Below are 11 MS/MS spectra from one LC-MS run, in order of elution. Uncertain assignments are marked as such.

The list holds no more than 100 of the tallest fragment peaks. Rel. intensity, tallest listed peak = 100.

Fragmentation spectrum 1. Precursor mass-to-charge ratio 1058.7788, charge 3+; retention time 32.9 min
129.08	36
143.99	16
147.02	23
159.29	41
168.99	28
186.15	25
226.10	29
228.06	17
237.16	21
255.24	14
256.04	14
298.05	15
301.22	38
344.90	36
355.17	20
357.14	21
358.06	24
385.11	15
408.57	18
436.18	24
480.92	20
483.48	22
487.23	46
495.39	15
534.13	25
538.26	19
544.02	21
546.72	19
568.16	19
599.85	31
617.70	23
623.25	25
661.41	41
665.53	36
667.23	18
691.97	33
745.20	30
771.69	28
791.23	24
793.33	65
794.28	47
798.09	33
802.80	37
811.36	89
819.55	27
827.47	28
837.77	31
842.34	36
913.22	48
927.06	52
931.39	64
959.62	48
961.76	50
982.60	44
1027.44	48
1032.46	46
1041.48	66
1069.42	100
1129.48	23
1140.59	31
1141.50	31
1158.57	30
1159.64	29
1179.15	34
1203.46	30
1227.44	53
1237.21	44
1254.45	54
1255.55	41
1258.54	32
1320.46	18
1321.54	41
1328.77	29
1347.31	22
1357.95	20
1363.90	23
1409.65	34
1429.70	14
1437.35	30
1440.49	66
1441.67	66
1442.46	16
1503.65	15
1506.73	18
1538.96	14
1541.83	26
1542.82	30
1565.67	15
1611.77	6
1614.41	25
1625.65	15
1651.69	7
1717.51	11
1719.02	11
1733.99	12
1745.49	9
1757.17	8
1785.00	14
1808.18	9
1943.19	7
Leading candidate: KDMDSNGNDGSEANQGIWNASSTGEATSDSK isolated at M+1
Reliability: likely, 80%
Precursor neutral mass: 3173.315 Da (M+1 peak)
Peak assignments: 129.08 [y1-18] | 147.02 [y1] | 159.29 [W immonium] | 226.10 [b2-18] | 357.14 [b3-18] | 358.06 [b3-17] | 436.18 [y4] | 661.41 [b13^2+] | 927.06 [y18^2+] | 982.60 [y10] | 1027.44 [y20^2+] | 1069.42 [y11] | 1140.59 [y12] | 1254.45 [y13] | 1255.55 [y13 M+1] | 1321.54 [b13] | 1440.49 [y14] | 1441.67 [y14 M+1]

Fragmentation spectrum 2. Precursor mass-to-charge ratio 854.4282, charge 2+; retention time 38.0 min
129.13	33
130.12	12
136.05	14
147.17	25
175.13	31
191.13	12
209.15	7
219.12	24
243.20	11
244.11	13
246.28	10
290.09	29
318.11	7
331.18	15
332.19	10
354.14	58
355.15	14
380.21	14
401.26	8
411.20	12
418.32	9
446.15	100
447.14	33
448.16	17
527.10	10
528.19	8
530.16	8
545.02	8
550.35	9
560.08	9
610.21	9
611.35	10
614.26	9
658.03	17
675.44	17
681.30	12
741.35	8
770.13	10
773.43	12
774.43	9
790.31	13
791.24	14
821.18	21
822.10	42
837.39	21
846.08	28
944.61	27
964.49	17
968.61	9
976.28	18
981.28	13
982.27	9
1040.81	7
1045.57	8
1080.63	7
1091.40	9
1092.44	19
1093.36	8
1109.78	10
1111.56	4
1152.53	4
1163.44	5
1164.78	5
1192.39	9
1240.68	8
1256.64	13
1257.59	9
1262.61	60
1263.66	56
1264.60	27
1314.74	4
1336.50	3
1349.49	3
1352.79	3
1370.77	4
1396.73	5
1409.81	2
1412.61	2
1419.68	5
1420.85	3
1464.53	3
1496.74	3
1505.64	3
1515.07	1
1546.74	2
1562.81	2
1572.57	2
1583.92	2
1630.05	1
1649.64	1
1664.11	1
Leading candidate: RGPC(+31.99)VIYNENNGLVK
Reliability: probable, 85%
PTMs: dioxidation on C4
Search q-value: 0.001
Taxon: Xenopus laevis
Precursor neutral mass: 1706.842 Da
Peak assignments: 129.13 [a1] | 136.05 [Y immonium] | 147.17 [y1] | 246.28 [y2] | 411.20 [b7^2+] | 446.15 [b4] | 447.14 [b4 M+1] | 527.10 [b5-18] | 530.16 [y5] | 545.02 [b5] | 675.44 [b12^2+] | 773.43 [y7] | 821.18 [b7] | 1163.44 [y10] | 1262.61 [y11] | 1263.66 [y11 M+1] | 1349.49 [b12]

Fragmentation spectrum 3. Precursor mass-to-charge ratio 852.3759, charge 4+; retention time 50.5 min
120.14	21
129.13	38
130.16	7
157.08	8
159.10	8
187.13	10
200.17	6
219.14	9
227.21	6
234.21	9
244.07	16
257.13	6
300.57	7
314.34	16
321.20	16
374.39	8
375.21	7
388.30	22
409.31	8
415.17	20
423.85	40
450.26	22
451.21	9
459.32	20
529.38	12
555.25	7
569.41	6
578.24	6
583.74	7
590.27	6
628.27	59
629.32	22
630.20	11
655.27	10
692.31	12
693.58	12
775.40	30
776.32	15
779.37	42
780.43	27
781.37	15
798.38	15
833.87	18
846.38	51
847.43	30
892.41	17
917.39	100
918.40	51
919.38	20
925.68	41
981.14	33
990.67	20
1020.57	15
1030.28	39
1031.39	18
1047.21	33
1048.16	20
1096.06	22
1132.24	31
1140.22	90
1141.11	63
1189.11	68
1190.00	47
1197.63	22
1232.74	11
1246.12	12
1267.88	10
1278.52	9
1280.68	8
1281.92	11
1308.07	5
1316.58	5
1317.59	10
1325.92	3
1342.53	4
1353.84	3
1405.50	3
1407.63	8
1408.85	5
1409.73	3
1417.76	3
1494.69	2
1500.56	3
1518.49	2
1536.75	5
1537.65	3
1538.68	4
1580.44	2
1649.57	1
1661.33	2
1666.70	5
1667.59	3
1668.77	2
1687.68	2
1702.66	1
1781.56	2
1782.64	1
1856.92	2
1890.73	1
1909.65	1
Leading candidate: KQGTNVFAALGEDQS(+79.97)DEEEEEQISNKESSK
Reliability: probable, 95%
PTMs: phosphorylation on S15
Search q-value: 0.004
Taxon: Xenopus laevis
Precursor neutral mass: 3405.474 Da
Peak assignments: 129.13 [b2^2+ or y1-18] | 234.21 [y2] | 257.13 [b2] | 321.20 [y3] | 388.30 [b7^2+] | 415.17 [b4] | 423.85 [b8^2+] | 450.26 [y4] | 451.21 [y4 M+1] | 459.32 [b9^2+] | 578.24 [y5] | 628.27 [b6] | 629.32 [b6 M+1] | 692.31 [y6] | 775.40 [b7] | 776.32 [b7 M+1] | 779.37 [y7] | 780.43 [y7 M+1] | 846.38 [b8] | 847.43 [b8 M+1] | 892.41 [y8] | 917.39 [b9] | 918.40 [b9 M+1] | 925.68 [y16-98^2+] | 1020.57 [y9] | 1047.21 [y18-98^2+] | 1096.06 [y18^2+] | 1140.22 [y20-98^2+] | 1189.11 [y20^2+] | 1278.52 [y11] | 1316.58 [y23^2+] | 1407.63 [y12] | 1494.69 [b27-98^2+] | 1536.75 [y13] | 1537.65 [y13 M+1]

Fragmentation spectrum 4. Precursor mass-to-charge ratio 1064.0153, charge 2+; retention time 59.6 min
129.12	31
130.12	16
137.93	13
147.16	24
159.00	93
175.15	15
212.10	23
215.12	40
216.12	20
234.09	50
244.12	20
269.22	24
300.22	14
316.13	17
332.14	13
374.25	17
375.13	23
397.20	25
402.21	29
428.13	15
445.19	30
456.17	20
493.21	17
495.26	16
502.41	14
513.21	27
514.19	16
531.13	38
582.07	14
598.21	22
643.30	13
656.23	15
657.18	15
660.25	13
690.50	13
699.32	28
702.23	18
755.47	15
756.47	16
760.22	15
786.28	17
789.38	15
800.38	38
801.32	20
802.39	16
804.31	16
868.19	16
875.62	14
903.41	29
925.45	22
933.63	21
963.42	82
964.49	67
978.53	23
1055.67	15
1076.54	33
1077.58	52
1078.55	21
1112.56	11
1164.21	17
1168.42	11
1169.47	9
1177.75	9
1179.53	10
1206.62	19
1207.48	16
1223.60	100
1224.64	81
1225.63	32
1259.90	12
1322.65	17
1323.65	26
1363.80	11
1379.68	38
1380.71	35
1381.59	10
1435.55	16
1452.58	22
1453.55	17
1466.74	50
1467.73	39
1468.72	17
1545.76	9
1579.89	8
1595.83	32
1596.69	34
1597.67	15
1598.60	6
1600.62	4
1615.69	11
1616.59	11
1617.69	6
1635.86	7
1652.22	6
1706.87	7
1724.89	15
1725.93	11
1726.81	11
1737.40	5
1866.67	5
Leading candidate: SGAWEESGVFIYTTSNHIK isolated at M+1
Reliability: confident, 99%
PTMs: none
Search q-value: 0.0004
Precursor neutral mass: 2126.016 Da (M+1 peak)
Peak assignments: 129.12 [y1-18] | 147.16 [y1] | 159.00 [W immonium] | 397.20 [y3] | 402.21 [b4] | 493.21 [y4-18] | 513.21 [b5-18] | 531.13 [b5] | 598.21 [y5] | 660.25 [b6] | 690.50 [y12^2+] | 699.32 [y6] | 786.28 [b8-18] | 800.38 [y7] | 801.32 [y7 M+1] | 804.31 [b8] | 903.41 [b9] | 963.42 [y8] | 1076.54 [y9] | 1206.62 [y10-17] | 1207.48 [y10-17 M+1] | 1223.60 [y10] | 1224.64 [y10 M+1] | 1322.65 [y11] | 1379.68 [y12] | 1380.71 [y12 M+1] | 1466.74 [y13] | 1467.73 [y13 M+1] | 1595.83 [y14] | 1596.69 [y14 M+1] | 1615.69 [b15] | 1616.59 [b15 M+1] | 1706.87 [y15-18] | 1724.89 [y15] | 1725.93 [y15 M+1] | 1866.67 [b17]

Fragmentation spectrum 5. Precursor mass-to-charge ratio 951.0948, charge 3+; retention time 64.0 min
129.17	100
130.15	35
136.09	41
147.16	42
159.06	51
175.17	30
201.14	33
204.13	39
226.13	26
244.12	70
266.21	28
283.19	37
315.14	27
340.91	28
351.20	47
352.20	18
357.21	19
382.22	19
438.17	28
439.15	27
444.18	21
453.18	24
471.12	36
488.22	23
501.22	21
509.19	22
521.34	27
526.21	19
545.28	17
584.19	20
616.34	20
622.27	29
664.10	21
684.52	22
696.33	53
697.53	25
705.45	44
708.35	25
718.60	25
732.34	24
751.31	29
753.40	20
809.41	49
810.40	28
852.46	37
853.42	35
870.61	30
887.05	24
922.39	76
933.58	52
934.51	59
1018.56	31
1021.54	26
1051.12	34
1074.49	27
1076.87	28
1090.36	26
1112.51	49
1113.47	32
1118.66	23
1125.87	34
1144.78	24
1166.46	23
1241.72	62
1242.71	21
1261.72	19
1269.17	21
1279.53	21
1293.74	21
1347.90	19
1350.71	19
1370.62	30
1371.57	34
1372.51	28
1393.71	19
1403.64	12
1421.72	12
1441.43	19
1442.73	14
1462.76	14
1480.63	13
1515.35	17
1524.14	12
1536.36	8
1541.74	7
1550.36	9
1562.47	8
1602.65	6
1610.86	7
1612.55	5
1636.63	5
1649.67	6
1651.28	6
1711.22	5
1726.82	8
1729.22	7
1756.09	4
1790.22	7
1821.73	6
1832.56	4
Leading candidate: HKGDEEILEDNEAEEMETETGLFGK isolated at M+1
Reliability: confident, 99%
PTMs: none
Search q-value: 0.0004
Taxon: Xenopus laevis
Precursor neutral mass: 2850.263 Da (M+1 peak)
Peak assignments: 129.17 [y1-18] | 147.16 [y1] | 204.13 [y2] | 266.21 [b2] | 351.20 [y3] | 438.17 [b4] | 521.34 [y5] | 526.21 [b9^2+] | 622.27 [y6] | 696.33 [b6] | 697.53 [b6 M+1] | 705.45 [b12^2+] | 751.31 [y7] | 809.41 [b7] | 810.40 [b7 M+1] | 852.46 [y8] | 922.39 [b8] | 1021.54 [y18^2+] | 1112.51 [y10] | 1113.47 [y10 M+1] | 1166.46 [b10] | 1241.72 [y11 or b22-18^2+] | 1370.62 [y12] | 1480.63 [b13]

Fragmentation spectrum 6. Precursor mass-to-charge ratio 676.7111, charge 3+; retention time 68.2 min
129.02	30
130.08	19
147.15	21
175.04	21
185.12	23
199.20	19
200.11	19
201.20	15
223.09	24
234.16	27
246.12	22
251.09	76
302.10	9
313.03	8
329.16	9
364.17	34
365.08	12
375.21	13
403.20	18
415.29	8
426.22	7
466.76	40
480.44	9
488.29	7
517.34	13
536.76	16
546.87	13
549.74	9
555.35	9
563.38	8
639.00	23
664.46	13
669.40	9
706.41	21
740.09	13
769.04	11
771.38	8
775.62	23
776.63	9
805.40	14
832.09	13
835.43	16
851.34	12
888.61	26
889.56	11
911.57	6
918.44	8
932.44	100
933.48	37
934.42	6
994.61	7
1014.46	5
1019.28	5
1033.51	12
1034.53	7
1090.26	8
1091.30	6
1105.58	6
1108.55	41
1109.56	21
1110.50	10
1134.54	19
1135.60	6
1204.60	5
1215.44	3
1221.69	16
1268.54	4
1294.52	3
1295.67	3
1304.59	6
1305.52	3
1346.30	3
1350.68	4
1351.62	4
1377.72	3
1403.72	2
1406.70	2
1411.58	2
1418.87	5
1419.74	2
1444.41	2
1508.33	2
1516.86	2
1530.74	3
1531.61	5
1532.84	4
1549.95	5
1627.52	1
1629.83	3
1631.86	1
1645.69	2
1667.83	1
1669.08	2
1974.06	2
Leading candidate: LHLIAQELPFDRFAEVK isolated at M+2
Reliability: confident, 99%
PTMs: none
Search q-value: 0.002
Precursor neutral mass: 2027.111 Da (M+2 peak)
Peak assignments: 129.02 [y1-18] | 147.15 [y1] | 223.09 [a2] | 246.12 [y2] | 251.09 [b2] | 364.17 [b3] | 365.08 [b3 M+1] | 375.21 [y3] | 403.20 [b7^2+] | 517.34 [y13^3+] | 740.09 [y12^2+] | 775.62 [y13^2+] | 805.40 [b7] | 832.09 [y14^2+] | 888.61 [y15^2+] | 918.44 [b8] | 932.44 [b16-17^2+] | 1108.55 [y9] | 1109.56 [y9 M+1] | 1204.60 [y10-17] | 1221.69 [y10] | 1350.68 [y11] | 1351.62 [y11 M+1] | 1549.95 [y13]

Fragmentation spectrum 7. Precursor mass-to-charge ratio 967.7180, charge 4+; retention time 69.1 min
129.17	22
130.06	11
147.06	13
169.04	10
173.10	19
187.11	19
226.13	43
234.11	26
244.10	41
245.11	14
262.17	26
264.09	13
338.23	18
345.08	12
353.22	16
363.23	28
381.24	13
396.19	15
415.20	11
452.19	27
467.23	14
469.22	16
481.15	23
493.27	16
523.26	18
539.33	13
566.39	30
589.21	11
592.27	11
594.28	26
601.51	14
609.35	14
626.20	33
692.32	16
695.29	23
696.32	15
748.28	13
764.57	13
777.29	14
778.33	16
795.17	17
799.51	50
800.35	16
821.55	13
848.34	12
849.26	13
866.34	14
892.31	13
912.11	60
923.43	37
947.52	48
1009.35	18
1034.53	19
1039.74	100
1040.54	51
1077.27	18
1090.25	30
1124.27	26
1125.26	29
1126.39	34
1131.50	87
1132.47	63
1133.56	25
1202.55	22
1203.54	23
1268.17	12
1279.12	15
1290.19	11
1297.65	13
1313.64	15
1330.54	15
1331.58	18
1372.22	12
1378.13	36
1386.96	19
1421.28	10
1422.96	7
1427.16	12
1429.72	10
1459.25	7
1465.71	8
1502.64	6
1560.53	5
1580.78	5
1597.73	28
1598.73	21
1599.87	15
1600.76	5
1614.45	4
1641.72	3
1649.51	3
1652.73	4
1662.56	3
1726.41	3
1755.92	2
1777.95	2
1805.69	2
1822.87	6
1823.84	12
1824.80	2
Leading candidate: NFTMDSVAAASPPSVAAATPSAPQPAVQAPGSTYPNHMK isolated at M+1
Reliability: confident, 99%
PTMs: none
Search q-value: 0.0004
Precursor neutral mass: 3866.843 Da (M+1 peak)
Peak assignments: 129.17 [y1-18] | 147.06 [y1] | 234.11 [a2] | 244.10 [b2-18] | 262.17 [b2] | 345.08 [b3-18] | 363.23 [b3] | 415.20 [y3] | 566.39 [y10^2+] | 592.27 [b5-17] | 609.35 [b5 or y5-17] | 626.20 [y5] | 777.29 [b7-18] | 778.33 [b7-17] | 795.17 [b7] | 799.51 [y15^2+] | 848.34 [b8-18] | 849.26 [b8-17] | 866.34 [b8] | 912.11 [y17^2+] | 947.52 [y18^2+] | 1034.53 [y9] | 1039.74 [y20^2+] | 1090.25 [y21^2+] | 1125.26 [y35^3+ or y22^2+] | 1126.39 [b24-18^2+] | 1131.50 [y10] | 1132.47 [y10 M+1] | 1202.55 [y11] | 1313.64 [y12-17] | 1330.54 [y12] | 1386.96 [y28^2+] | 1429.72 [y13] | 1465.71 [y30^2+] | 1580.78 [y15-17] | 1597.73 [y15] | 1598.73 [y15 M+1] | 1822.87 [y17]

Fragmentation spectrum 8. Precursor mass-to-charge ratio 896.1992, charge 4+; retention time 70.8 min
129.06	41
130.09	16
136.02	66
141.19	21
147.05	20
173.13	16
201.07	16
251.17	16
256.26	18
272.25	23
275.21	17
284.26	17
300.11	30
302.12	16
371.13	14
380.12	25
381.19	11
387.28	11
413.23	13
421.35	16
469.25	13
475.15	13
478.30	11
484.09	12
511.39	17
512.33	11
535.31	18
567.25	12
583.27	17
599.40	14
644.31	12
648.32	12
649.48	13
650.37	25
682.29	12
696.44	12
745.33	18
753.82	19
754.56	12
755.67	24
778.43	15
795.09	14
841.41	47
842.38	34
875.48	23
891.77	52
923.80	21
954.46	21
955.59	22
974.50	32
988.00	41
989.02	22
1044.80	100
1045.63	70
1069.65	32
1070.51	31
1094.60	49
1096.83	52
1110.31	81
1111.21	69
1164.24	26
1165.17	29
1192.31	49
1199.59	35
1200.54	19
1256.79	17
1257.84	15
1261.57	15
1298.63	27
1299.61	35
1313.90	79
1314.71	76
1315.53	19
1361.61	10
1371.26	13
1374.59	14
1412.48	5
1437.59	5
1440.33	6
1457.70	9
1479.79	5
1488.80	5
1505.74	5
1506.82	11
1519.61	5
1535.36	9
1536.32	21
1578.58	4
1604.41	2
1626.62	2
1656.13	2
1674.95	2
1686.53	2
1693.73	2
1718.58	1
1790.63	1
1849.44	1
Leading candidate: LWLFGYDEQRRPLAVENMYEDISQDHVKK isolated at M+2
Reliability: likely, 80%
Alternative assignments: LWLFGYDEQ(+0.98)RRPLAVENMYEDISQDHVKK isolated at M+1, unlikely, 15%
The extra dalton could be deamidation or an isotope peak.
Taxon: Xenopus laevis
Precursor neutral mass: 3580.768 Da (M+2 peak)
Peak assignments, taking the likeliest candidate: 129.06 [y1-18] | 136.02 [Y immonium] | 147.05 [y1] | 256.26 [y4^2+] | 272.25 [a2] | 275.21 [y2] | 300.11 [b2] | 413.23 [b3] | 421.35 [y7^2+] | 511.39 [y4] | 535.31 [y9^2+] | 754.56 [y6] | 841.41 [y7] | 954.46 [y8] | 988.00 [b16^2+] | 1044.80 [b17^2+] | 1069.65 [y9] | 1094.60 [y27^3+] | 1110.31 [b18^2+] | 1313.90 [b21^2+] | 1361.61 [y11] | 1535.36 [b25^2+] | 1674.95 [b13]

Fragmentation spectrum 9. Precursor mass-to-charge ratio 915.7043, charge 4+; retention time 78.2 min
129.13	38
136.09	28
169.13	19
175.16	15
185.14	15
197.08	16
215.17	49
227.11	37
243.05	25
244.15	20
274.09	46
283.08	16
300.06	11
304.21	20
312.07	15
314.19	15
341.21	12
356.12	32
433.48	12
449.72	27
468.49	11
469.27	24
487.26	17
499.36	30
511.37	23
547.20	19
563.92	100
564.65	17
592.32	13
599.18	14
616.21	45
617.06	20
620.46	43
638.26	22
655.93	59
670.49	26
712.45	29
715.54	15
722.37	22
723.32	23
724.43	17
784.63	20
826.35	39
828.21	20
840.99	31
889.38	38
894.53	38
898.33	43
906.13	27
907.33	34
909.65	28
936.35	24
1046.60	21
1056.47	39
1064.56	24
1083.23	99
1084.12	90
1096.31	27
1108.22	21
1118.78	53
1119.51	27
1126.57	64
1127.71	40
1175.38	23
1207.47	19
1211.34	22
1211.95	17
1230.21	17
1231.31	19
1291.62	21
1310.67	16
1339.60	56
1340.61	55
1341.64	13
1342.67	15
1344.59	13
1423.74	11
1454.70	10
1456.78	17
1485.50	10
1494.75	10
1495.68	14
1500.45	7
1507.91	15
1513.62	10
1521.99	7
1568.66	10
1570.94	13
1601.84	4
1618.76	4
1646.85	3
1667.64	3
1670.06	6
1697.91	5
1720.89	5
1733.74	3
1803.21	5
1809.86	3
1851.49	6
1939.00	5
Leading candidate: RGTATEPQGVEIALAPEELELDPSAMTQKYEER isolated at M+1
Reliability: confident, 99%
PTMs: none
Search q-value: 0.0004
Taxon: Xenopus laevis
Precursor neutral mass: 3658.788 Da (M+1 peak)
Peak assignments: 129.13 [a1] | 136.09 [Y immonium] | 175.16 [y1] | 197.08 [b2-17] | 304.21 [y2] | 449.72 [b9^2+] | 487.26 [b5] | 499.36 [b10^2+] | 563.92 [b11^2+] | 599.18 [b6-17] | 616.21 [b6] | 617.06 [b6 M+1] | 620.46 [b12^2+] | 655.93 [b13^2+] | 670.49 [y11^2+] | 712.45 [b14^2+] | 722.37 [y18^3+] | 784.63 [y13^2+] | 898.33 [b9] | 936.35 [y7-17] | 1046.60 [b20^2+] | 1083.23 [y18^2+] | 1118.78 [y19^2+] | 1119.51 [b31^3+] | 1126.57 [b11] | 1127.71 [b11 M+1] | 1175.38 [y20^2+] | 1310.67 [b13] | 1339.60 [y11] | 1340.61 [y11 M+1] | 1344.59 [b26-18^2+] | 1423.74 [b14] | 1454.70 [y12] | 1494.75 [b15] | 1521.99 [y27^2+] | 1670.06 [b31-17^2+] | 1720.89 [b17] | 1733.74 [b32-18^2+] | 1809.86 [y15] | 1939.00 [y16]

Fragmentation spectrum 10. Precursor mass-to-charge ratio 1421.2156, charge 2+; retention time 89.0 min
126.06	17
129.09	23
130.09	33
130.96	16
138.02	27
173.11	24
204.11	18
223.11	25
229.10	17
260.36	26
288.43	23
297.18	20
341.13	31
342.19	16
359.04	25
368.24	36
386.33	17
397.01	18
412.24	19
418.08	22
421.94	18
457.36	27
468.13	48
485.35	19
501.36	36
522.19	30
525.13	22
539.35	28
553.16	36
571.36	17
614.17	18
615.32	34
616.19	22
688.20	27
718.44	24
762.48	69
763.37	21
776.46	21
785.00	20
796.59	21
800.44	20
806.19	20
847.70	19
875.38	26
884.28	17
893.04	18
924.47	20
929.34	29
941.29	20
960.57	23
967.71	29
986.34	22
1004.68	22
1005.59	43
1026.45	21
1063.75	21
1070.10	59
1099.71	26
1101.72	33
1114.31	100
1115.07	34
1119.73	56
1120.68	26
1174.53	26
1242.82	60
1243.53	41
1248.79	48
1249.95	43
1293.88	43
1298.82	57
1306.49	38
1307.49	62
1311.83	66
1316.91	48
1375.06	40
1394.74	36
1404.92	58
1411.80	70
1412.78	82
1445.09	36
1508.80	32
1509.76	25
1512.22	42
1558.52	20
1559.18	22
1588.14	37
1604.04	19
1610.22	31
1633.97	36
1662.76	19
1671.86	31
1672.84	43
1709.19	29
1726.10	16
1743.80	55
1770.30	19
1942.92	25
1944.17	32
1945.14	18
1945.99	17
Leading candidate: VEQGAEGQVSLAYNFKDEIFNNVLR isolated at M+1
Reliability: probable, 90%
PTMs: none
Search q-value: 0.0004
Taxon: Xenopus laevis
Precursor neutral mass: 2840.417 Da (M+1 peak)
Peak assignments: 229.10 [b2] | 288.43 [y2] | 386.33 [a4] | 457.36 [a5] | 485.35 [b5] | 501.36 [y4] | 614.17 [b6] | 615.32 [y5] | 762.48 [y6] | 763.37 [y6 M+1] | 875.38 [y7] | 1004.68 [y8] | 1114.31 [y19^2+] | 1119.73 [y9] | 1120.68 [y9 M+1] | 1242.82 [y22^2+] | 1394.74 [y11] | 1411.80 [parent-18^2+] | 1508.80 [y12] | 1509.76 [y12 M+1] | 1671.86 [y13] | 1942.92 [y16]

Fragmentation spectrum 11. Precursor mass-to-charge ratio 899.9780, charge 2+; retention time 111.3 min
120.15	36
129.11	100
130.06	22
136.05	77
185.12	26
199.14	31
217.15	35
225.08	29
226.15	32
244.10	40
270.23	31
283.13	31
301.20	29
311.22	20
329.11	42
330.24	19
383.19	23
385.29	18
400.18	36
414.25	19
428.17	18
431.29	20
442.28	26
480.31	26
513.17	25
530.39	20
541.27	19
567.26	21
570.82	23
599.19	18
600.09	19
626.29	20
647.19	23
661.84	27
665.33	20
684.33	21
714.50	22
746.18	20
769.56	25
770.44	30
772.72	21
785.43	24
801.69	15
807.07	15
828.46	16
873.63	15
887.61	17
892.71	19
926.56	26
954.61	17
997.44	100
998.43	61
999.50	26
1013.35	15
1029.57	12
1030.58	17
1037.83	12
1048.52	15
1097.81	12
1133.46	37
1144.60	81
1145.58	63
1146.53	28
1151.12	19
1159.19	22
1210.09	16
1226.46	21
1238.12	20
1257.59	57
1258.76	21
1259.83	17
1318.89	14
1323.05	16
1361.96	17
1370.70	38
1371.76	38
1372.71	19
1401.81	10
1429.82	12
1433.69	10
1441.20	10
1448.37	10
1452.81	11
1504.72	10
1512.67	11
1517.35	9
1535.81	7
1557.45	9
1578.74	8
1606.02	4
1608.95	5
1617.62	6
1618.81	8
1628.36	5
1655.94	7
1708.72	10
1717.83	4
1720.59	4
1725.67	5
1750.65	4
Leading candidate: VGDGVLLFPDAFSFSVK isolated at M+1
Reliability: confident, 99%
PTMs: none
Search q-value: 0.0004
Precursor neutral mass: 1797.941 Da (M+1 peak)
Peak assignments: 120.15 [F immonium] | 129.11 [a2] | 244.10 [a3] | 301.20 [a4] | 329.11 [b4] | 400.18 [a5] | 428.17 [b5] | 480.31 [y4] | 513.17 [a6] | 541.27 [b6] | 567.26 [y5] | 626.29 [a7] | 714.50 [y6] | 785.43 [y7] | 997.44 [y9] | 998.43 [y9 M+1] | 1013.35 [b10] | 1144.60 [y10] | 1145.58 [y10 M+1] | 1257.59 [y11] | 1258.76 [y11 M+1] | 1370.70 [y12] | 1371.76 [y12 M+1] | 1535.81 [b15-17]

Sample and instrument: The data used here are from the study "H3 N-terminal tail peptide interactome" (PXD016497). Organism(s): Xenopus laevis. Sample conditions: material: egg extract; extract: biotinylated H3.3 N-terminal tail peptide pull-down, streptavidin beads. The peptides come from proteins digested with trypsin. Fragment spectra were generated by HCD and measured on Orbitrap Fusion. Fragments were measured at unit resolution, so match them within 0.5 m/z.